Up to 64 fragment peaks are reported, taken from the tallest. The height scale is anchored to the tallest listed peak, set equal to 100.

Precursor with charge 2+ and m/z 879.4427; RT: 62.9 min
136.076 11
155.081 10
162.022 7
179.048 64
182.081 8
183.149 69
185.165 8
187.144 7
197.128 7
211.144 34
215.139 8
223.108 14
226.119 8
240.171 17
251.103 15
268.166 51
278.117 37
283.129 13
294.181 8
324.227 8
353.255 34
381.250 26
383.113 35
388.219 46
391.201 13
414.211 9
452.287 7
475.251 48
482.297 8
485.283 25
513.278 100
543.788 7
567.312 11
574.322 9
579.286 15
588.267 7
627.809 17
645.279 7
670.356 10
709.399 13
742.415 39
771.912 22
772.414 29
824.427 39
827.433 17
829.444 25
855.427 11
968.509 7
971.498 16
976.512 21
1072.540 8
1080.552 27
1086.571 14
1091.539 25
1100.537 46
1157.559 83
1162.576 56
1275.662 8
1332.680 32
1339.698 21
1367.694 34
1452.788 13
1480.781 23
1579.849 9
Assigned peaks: 179.048 y(1), 268.166 internal AVP, 278.117 y(2), 324.227 internal PIL, 381.250 internal GPIL, 391.201 y(3), 414.211 b(4), 485.283 a(5), 513.278 b(5), 579.286 b(11)(2+), 588.267 internal PVDFE, 627.809 b(12)(2+), 709.399 b(7), 824.427 b(8), 971.498 b(9), 1072.540 a(10), 1100.537 b(10), 1157.559 b(11), 1339.698 a(13), 1367.694 b(13), 1452.788 a(14), 1480.781 b(14), 1579.849 b(15)
First choice: RGEAVPVDFEGPILVC[+57.0215]
Confidence: very likely
Elemental formula: C78H124N20O24S; Theoretical neutral mass: 1756.8818 Da; Precursor mass error: -6.2 ppm; Matched intensity: 46%; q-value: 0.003; Specificity: one end was not made by the enzyme

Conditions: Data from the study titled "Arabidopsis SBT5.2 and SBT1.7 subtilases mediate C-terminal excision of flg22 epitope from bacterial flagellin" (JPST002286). Experimental condition: organism: Arabidopsis thaliana; strain: Columbia; material: leaf apoplastic fluid; genotype: wild type; extract: Lys-C/trypsin digest. Peptides were generated by digestion with trypsin. These are HCD spectra acquired on Q Exactive.